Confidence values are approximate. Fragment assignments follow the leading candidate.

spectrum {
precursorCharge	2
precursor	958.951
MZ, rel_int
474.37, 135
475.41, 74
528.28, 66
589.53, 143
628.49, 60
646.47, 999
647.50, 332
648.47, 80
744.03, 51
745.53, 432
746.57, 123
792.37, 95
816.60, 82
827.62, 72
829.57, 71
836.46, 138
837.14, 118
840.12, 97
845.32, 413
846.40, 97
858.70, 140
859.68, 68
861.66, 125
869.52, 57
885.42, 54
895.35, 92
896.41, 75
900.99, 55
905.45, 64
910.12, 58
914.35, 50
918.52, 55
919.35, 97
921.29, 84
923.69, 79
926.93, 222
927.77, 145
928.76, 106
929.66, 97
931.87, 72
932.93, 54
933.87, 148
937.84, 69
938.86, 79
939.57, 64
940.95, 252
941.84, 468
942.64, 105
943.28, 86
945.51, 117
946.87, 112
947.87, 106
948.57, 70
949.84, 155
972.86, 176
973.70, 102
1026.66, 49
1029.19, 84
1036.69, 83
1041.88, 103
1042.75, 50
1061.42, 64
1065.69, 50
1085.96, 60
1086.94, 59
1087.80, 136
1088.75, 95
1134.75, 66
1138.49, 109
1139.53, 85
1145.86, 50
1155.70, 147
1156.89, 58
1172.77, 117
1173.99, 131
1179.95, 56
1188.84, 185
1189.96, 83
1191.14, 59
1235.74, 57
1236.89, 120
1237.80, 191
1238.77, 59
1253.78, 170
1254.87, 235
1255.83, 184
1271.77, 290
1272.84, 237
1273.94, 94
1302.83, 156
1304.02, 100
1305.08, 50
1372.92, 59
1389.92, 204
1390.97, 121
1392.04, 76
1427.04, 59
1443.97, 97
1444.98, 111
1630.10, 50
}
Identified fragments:
474.37 → y4
589.53 → y5
628.49 → y6-H2O
646.47 → y6
647.50 → y6 iso1
745.53 → y7
746.57 → y7 iso1
816.60 → y15^2+
845.32 → y16^2+
858.70 → y8
859.68 → y8 iso1
945.51 → b9
972.86 → y9
973.70 → y9 iso1
1087.80 → y10
1088.75 → y10 iso1
1155.70 → b11-NH3
1156.89 → b11-NH3 iso1
1172.77 → b11
1188.84 → y11
1189.96 → y11 iso1
1253.78 → b12-H2O
1254.87 → b12-NH3
1255.83 → b12-NH3 iso1
1271.77 → b12
1272.84 → b12 iso1
1302.83 → y12
1304.02 → y12 iso1
1372.92 → y13-NH3
1389.92 → y13
1390.97 → y13 iso1
1443.97 → b14
Interpretation: DIGNQSNTDNLVGDGEIR [confident]
Modified residues: none; Chemical formula: C76H125N25O33; Explained intensity: 49%; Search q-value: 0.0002; Protein: Peroxin/Ferlin domain-containing protein (SELMODRAFT_447723, D8T1T1); Residues: 2336-2353; Residues whose order the peaks leave open: D1-I2, N4-Q5, G15-R18

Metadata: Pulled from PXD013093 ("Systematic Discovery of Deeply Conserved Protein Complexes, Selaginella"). Species of origin: Selaginella moellendorffii. Recorded for this sample: run type: fraction series; material: green tissue; extract: native protein extract, size exclusion chromatography; fraction: SEC fraction 05. Enzymatic digestion was performed using trypsin. The measurements were made on Orbitrap Fusion Lumos. The fragment scans are low resolution (about ±0.5 m/z).